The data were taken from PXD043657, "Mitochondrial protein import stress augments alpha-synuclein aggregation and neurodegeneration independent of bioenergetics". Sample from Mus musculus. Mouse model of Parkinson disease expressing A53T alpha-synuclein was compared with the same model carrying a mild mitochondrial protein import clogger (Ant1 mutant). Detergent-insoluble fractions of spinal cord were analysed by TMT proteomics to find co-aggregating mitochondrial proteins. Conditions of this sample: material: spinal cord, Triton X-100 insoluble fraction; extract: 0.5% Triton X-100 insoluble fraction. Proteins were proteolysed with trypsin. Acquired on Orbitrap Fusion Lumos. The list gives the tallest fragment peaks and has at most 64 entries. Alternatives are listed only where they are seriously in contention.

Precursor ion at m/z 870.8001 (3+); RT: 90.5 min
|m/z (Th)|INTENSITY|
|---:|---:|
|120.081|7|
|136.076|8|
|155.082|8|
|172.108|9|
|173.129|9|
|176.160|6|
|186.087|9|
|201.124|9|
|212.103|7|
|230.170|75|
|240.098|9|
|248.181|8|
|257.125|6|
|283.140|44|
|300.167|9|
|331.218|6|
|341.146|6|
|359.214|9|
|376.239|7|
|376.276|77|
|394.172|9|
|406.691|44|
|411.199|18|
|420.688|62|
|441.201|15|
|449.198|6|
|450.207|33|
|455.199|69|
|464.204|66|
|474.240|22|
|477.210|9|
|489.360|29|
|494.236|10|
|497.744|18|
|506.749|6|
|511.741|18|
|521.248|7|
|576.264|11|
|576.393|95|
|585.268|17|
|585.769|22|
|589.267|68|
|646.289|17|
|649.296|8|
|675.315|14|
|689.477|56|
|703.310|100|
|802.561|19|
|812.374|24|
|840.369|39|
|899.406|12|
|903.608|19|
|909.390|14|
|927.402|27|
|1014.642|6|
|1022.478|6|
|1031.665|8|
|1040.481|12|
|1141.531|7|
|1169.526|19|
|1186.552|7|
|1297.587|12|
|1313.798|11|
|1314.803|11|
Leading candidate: [TMT6plex]-EDDGGHSLEQPGQQTLISLK[TMT6plex]
Reliability: 0.99
Calculated mass: 2609.3703 Da
Explained intensity: 83%
Source protein: Lymphocyte-specific protein 1 (Lsp1, P19973)
Organism: Mus musculus
Precursor neutral mass: 2609.378 Da
Order taken from the database: P11-Q13
Peaks accounted for:
155.082,int(PG)
173.129,int(SL-CO)
186.087,int(GQ)
201.124,int(SL)
230.170,cleaved tag
257.125,int(QQ)
283.140,int(QPG)
331.218,a1
359.214,b1
376.276,y1
411.199,int(QPGQ)
420.688,b6 2+
455.199,b7-H2O 2+
464.204,b7 2+
474.240,b2
489.360,y2
511.741,b8-H2O 2+
576.264,b9-H2O 2+
576.393,y3
585.268,b9 2+
585.769,b9 2+ iso1
589.267,b3
646.289,b4
649.296,b10 2+
675.315,a5
689.477,y4
703.310,b5
802.561,y5
812.374,a6
840.369,b6
899.406,a7
903.608,y6
909.390,b7-H2O
927.402,b7
1014.642,y7-NH3
1022.478,b8-H2O
1031.665,y7
1040.481,b8
1141.531,a9
1169.526,b9
1297.587,b10
1313.798,y10
1314.803,y10 iso1